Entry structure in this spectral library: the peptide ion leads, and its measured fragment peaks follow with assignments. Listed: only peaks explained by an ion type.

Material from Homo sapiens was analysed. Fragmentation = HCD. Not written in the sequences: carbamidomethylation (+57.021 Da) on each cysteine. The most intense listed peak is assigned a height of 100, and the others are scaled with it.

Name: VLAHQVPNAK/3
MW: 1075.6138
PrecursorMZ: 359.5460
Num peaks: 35
110.072 12 H immonium
129.103 11 y1-H2O+
130.087 5 y1-NH3+
147.113 10 y1+
157.134 7 int LA-CO
181.109 5 int AH-CO
185.130 4 int LA
185.165 42 a2+
200.140 3 y2-H2O+
209.104 33 int AH
212.104 4 int PN
213.160 11 b2+
215.127 4 y4++
218.151 6 y2+
266.125 6 int HQ
275.161 3 b5++
283.140 5 int PNA
322.188 11 int LAH
332.194 4 y3+
337.163 13 int AHQ
397.220 69 y7++
412.220 4 y4-NH3+
424.227 8 y8-NH3++
429.247 50 y4+
432.739 81 y8++
436.230 6 int AHQV
450.247 7 int LAHQ
480.769 6 y9-NH3++
489.281 100 y9++
521.321 3 a5+
528.316 18 y5+
549.316 14 b5+
639.351 11 y6-NH3+
656.374 29 y6+
793.434 4 y7+
Confidence: 99%

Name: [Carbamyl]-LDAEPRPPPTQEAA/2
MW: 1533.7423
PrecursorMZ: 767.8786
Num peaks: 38
101.071 11 Q immonium
102.055 7 E immonium
129.102 35 a1+
157.097 37 b1+
161.092 25 y2+
187.071 13 int DA
201.087 29 int AE
254.161 13 int PR
258.108 12 int QE
272.124 100 b2+
290.134 6 y3+
315.166 26 a3+
316.113 41 int DAE
329.145 3 int QEA
343.161 94 b3+
411.709 3 b7++
413.165 4 int DAEP
472.204 27 b4+
521.270 4 int PPPTQ
532.279 13 y10++
587.793 3 y11-H2O++
650.315 19 int PPPTQE
678.828 4 b12-H2O++
687.835 14 b12++
697.363 3 a6+
713.345 8 y7+
725.357 95 b6+
810.398 67 y8+
822.411 3 b7+
1045.541 5 y10-H2O+
1063.553 88 y10+
1099.552 6 b10-H2O+
1117.565 21 b10+
1192.596 15 y11+
1245.622 20 b11+
1263.627 3 y12+
1374.674 13 b12+
1378.648 9 y13+
Confidence: 99%

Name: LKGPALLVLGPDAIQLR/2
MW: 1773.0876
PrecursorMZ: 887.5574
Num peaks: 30
155.083 12 int GP
175.121 13 y1+
185.130 9 int AL
226.121 12 int GPA
227.177 6 int LL
242.189 11 b2+
268.168 8 int LGP
270.111 8 int GPD
282.184 6 b3-NH3+
298.216 8 int ALL
339.206 12 int GPAL
383.195 7 int LGPD
395.269 5 int PALL
397.211 12 int PDAI
467.301 11 b5+
494.339 5 int PALLV
580.387 19 b6+
600.391 26 y5+
693.472 19 b7+
792.542 24 b8+
812.468 33 y7+
831.013 10 y16++
869.492 100 y8+
905.626 20 b9+
962.655 9 b10+
982.578 73 y9+
1081.647 50 y10+
1194.734 45 y11+
1307.820 12 y12+
1532.940 18 y15+
Confidence: 99%